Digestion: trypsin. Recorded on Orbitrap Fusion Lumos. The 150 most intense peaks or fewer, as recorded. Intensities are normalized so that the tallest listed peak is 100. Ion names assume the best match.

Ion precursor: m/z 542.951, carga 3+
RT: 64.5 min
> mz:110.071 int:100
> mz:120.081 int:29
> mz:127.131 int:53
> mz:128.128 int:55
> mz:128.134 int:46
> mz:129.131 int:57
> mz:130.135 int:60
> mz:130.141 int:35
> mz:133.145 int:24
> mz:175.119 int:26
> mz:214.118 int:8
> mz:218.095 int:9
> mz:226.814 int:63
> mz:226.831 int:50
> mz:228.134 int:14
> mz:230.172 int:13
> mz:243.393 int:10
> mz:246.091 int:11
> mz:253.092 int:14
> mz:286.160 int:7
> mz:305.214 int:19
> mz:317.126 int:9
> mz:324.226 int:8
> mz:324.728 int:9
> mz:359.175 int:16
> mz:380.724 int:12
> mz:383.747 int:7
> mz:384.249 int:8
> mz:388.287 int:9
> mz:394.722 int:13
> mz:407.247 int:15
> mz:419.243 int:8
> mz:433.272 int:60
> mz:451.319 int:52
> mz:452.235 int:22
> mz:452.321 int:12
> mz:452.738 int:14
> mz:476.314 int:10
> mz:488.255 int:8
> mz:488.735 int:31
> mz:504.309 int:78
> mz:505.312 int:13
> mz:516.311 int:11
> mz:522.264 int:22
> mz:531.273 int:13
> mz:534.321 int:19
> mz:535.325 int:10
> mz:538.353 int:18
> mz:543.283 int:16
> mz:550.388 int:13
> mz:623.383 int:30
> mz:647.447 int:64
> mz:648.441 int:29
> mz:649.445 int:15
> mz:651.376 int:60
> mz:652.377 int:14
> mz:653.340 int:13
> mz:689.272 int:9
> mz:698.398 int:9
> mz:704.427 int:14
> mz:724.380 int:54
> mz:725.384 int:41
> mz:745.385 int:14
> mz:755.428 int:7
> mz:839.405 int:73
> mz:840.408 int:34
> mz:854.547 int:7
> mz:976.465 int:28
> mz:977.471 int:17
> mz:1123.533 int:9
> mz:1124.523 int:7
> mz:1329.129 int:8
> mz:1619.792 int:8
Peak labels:
175.12: y1+ +R
419.24: y3+ +ML
653.34: y5+ +SF
724.38: y6+ +A
839.41: y7+ +D
976.47: y8+ +H
488.74: y8++
1123.53: y9+ +F
433.27: b1+ +(+304.21)-Q
504.31: b2+ +A
651.38: b3+ +F
394.72: b4++ +H
452.24: b5++ +D
531.27: b7++ +AS
522.26: b7-H2O++
476.31: a2+
623.38: a3+
253.09: int. HD
110.07: Imm-H
120.08: Imm-F
305.21: intact tag
127.13: reporter
128.13: reporter
128.13: reporter
129.13: reporter
130.14: reporter
130.14: reporter
133.15: reporter
452.74: b5++ isotope
505.31: b2+ isotope
652.38: b3+ isotope
725.38: y6+ isotope
840.41: y7+ isotope
977.47: y8+ isotope
Candidates, best first: {"(+304.21)-QAFHDASFMLR": "99%"}
Mods: a TMTpro tag on the N-terminus
Elemental formula: C67[13C]7H112N18[15N]2O19S
Matched intensity: 65%
Cleavages seen: 9 of 10
Residues the ladder does not order: M9-L10